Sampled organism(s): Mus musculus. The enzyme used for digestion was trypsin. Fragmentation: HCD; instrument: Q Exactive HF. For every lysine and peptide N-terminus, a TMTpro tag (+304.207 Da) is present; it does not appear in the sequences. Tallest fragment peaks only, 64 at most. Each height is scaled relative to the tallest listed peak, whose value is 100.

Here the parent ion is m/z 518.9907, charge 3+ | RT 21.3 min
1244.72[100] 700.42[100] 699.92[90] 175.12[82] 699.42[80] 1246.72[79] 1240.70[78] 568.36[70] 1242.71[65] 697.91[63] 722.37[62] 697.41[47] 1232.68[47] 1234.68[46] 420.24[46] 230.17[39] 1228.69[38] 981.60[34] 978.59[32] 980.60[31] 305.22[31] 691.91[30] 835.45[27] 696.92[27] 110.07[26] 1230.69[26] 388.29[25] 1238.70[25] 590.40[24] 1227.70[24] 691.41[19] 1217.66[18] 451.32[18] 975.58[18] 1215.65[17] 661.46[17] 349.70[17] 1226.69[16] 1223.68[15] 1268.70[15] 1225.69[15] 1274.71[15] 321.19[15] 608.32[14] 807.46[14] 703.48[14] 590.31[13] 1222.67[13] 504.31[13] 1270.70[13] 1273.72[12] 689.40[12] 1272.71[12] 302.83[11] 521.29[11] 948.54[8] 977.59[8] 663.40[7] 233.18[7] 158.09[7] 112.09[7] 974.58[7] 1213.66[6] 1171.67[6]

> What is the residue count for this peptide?
It has 8 residues.

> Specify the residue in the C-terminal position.
R, arginine.

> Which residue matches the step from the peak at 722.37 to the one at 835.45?
A residue mass of 113.08, that of leucine or isoleucine (L/I), matches the observed gap of 113.08.

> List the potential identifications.
DTSNLLKR, secure

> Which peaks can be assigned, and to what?
imm. R-NH3 at 112.09; y1-NH3 at 158.09; y1 at 175.12; tag ion at 305.22; b1 at 420.24; b2 at 521.29; y7 2+ at 568.36; b3-H2O at 590.31; y2-NH3 at 590.40; b3 at 608.32; y3-NH3 at 703.48; b4 at 722.37; a5 at 807.46; b5 at 835.45; b6 at 948.54